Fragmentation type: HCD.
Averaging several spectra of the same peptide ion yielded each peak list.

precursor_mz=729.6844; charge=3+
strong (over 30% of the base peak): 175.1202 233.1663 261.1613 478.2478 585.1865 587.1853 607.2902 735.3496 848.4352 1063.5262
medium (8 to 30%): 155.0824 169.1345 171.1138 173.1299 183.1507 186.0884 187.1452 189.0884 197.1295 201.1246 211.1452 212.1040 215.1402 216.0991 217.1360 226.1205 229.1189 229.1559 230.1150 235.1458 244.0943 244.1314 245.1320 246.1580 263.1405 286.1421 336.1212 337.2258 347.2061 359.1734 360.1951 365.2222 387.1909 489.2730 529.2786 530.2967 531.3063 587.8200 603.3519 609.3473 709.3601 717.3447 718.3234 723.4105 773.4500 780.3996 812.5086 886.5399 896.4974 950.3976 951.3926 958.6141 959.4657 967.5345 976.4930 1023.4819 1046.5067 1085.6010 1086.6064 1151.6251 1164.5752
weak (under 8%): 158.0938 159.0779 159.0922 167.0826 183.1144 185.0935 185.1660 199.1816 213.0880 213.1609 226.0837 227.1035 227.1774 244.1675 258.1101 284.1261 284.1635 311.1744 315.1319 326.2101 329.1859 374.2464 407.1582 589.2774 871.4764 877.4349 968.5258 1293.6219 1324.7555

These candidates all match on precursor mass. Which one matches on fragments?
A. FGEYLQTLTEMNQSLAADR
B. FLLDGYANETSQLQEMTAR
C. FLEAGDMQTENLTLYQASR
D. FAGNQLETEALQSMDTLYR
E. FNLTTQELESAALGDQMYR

B
Counting the matched b and y ions gives 1 for A, 17 for B, 2 for C, 1 for D and 1 for E.

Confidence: 99%
Annotation:
175.1202	y1
246.1580	y2
347.2061	y3
478.2478	y4
607.2902	y5
735.3496	y6
848.4352	y7
976.4930	y8
1063.5262	y9
1164.5752	y10
1293.6219	y11
261.1613	b2
374.2464	b3
489.2730	b4
709.3601	b6
780.3996	b7
1023.4819	b9
158.0938	y1-NH3
589.2774	y5-H2O
717.3447	y6-H2O
718.3234	y6-NH3
359.1734	y6-H2O²⁺
959.4657	y8-NH3
1046.5067	y9-NH3
233.1663	a2
186.0884	internal-AN
189.0884	internal-TS
199.1816	internal-LL-CO
201.1246	internal-LD-CO
216.0991	internal-SQ
226.0837	internal-NE-H2O
227.1774	internal-LL
229.1189	internal-LD
230.1150	internal-QE-CO
244.0943	internal-NE
258.1101	internal-QE
286.1421	internal-LDG
311.1744	internal-SQL-H2O
315.1319	internal-ANE
329.1859	internal-SQL
336.1212	internal-DGY
407.1582	internal-DGYA